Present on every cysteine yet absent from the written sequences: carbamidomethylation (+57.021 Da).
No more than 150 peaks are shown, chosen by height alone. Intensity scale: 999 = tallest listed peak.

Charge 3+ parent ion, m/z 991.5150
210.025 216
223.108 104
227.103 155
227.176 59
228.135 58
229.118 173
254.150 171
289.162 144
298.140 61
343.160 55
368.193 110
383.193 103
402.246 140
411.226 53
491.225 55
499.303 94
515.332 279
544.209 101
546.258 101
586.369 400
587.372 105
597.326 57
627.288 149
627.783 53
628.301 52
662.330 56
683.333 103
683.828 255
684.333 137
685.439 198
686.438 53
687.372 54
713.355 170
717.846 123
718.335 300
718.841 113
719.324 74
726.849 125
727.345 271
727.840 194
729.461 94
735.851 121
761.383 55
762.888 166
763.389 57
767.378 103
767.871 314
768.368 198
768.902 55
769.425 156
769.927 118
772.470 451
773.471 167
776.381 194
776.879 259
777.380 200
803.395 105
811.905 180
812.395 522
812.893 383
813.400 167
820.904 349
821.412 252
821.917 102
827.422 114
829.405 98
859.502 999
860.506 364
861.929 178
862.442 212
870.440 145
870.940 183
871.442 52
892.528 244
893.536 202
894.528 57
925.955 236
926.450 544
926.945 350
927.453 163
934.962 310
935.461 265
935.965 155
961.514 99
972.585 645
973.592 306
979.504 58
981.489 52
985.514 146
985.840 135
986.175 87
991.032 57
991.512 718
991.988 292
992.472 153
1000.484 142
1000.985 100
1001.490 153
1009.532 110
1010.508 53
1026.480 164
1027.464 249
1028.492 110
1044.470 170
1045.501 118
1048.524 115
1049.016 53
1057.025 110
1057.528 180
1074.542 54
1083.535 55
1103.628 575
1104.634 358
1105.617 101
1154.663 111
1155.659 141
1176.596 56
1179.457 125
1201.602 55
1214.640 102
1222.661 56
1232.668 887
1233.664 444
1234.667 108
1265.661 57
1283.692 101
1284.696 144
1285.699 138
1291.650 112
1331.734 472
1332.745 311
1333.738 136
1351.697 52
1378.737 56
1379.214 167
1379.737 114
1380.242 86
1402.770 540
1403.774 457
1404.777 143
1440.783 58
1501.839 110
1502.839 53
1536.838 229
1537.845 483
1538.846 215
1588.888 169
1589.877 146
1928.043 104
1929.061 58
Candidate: QSPEHNLTHPELSVAVEMLSSVALINR as its M+1 isotope - 0.90
Mods: none; Chemical formula: C128H211N37O42S; Intensity explained: 65%; Protein: Ras GTPase-activating-like protein IQGAP1 (IQGAP1, P46940); Residues: 439-465; Protein's organism: Homo sapiens; Observed mass: 2971.523 Da (M+1 peak)
Fragment annotation: 227.103 PE internal; 227.176 LI internal; 228.135 NL internal; 229.118 VE internal; 289.162 y2; 402.246 y3; 515.332 y4; 586.369 y5; 587.372 y5 M+1; 597.326 PELSVA internal; 627.288 b11-NH3^2; 683.333 b12-H2O^2; 683.828 b12-NH3^2; 684.333 b12-NH3^2 M+1; 685.439 y6; 686.438 y6 M+1; 726.849 b13-H2O^2; 727.345 b13-NH3^2; 727.840 b13-NH3^2 M+1; 735.851 b13^2; 772.470 y7; 773.471 y7 M+1; 776.381 b14-H2O^2; 776.879 b14-NH3^2; 777.380 b14-NH3^2 M+1; 811.905 b15-H2O^2; 812.395 b15-NH3^2; 812.893 b15-NH3^2 M+1; 813.400 b15-NH3^2 M+2; 820.904 b15^2; 821.412 b15^2 M+1; 821.917 b15^2 M+2; 859.502 y8; 860.506 y8 M+1; 861.929 b16-NH3^2; 870.440 b16^2; 870.940 b16^2 M+1; 871.442 b16^2 M+2; 925.955 b17-H2O^2; 926.450 b17-NH3^2; 926.945 b17-NH3^2 M+1; 927.453 b17-NH3^2 M+2; 934.962 b17^2; 935.461 b17^2 M+1; 935.965 b17^2 M+2; 972.585 y9; 973.592 y9 M+1; 985.514 precursor-NH3^3; 985.840 precursor-NH3^3 M+1; 986.175 precursor-NH3^3 M+2; 1000.484 b18^2; 1000.985 b18^2 M+1; 1001.490 b18^2 M+2; 1026.480 b9-H2O; 1027.464 b9-NH3; 1048.524 b19-NH3^2; 1057.025 b19^2; 1057.528 b19^2 M+1; 1103.628 y10; 1104.634 y10 M+1; 1232.668 y11; 1233.664 y11 M+1; 1234.667 y11 M+2; 1265.661 y23^2; 1331.734 y12; 1332.745 y12 M+1; 1333.738 y12 M+2; 1378.737 y25^2; 1402.770 y13; 1403.774 y13 M+1; 1404.777 y13 M+2; 1501.839 y14; 1502.839 y14 M+1; 1588.888 y15; 1928.043 y18; 1929.061 y18 M+1

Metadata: Organism(s): Homo sapiens. Conditions of this sample: material: lung tissue; clinical group: adjacent non-malignant lung tissue; method: nanoLC-MS/MS, Q Exactive Plus, data-dependent, label-free. Proteins were proteolysed with trypsin. Fragmentation mode: HCD.